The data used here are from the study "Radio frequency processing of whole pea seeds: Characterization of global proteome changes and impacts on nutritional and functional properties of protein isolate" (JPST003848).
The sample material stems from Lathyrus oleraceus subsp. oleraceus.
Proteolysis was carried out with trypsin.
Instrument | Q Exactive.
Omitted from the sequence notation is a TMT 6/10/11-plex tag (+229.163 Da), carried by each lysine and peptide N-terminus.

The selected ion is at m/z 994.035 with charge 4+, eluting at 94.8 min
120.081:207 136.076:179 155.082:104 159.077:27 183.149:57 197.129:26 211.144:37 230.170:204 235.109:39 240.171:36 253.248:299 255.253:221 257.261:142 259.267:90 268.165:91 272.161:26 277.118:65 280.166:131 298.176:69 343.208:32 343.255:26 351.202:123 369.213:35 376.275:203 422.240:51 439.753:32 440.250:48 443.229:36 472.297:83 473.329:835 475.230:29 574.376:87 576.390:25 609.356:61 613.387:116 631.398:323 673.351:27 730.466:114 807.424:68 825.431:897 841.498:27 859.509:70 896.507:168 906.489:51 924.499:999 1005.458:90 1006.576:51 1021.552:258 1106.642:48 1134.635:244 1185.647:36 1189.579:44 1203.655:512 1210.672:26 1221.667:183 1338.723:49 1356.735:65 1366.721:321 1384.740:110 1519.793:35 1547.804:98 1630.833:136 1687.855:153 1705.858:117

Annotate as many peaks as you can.
* 376.275 = y1 +K
* 473.329 = y2 +P
* 574.376 = y3 +T
* 631.398 = y4 +G
* 730.466 = y5 +V
* 859.509 = y6 +E
* 1006.576 = y7 +F
* 1210.672 = y9 +GF
* 343.255 = b1 +I
* 472.297 = b2 +E
* 609.356 = b3 +H
* 825.431 = b5 +TD
* 924.499 = b6 +V
* 1021.552 = b7 +P
* 1134.635 = b8 +L
* 1221.667 = b9 +S
* 1384.740 = b10 +Y
* 1547.804 = b11 +Y
* 1705.858 = b13 +TG
* 613.387 = y4-H2O
* 841.498 = y6-H2O
* 807.424 = b5-H2O
* 906.489 = b6-H2O
* 1203.655 = b9-H2O
* 1366.721 = b10-H2O
* 1630.833 = b12-H2O
* 1687.855 = b13-H2O
* 896.507 = a6
* 1106.642 = a8
* 1356.735 = a10
* 1519.793 = a11
* 155.082 = int(PG)
* 159.077 = int(TG)
* 183.149 = int(PL-CO)
* 197.129 = int(VP)
* 211.144 = int(PL)
* 235.109 = int(AY)
* 268.165 = int(PGL)
* 272.161 = int(TGI)
* 277.118 = int(FE)
* 280.166 = int(PLS-H2O)
* 298.176 = int(PLS)
* 369.213 = int(LGTP)
* 440.250 = int(PGLTA)
* 120.081 = immonium F
* 136.076 = immonium Y
* 230.170 = tag ion

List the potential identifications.
1) IEHTDVPLSYYTGILGTPGLTAYAGFFEVGTPK (99%)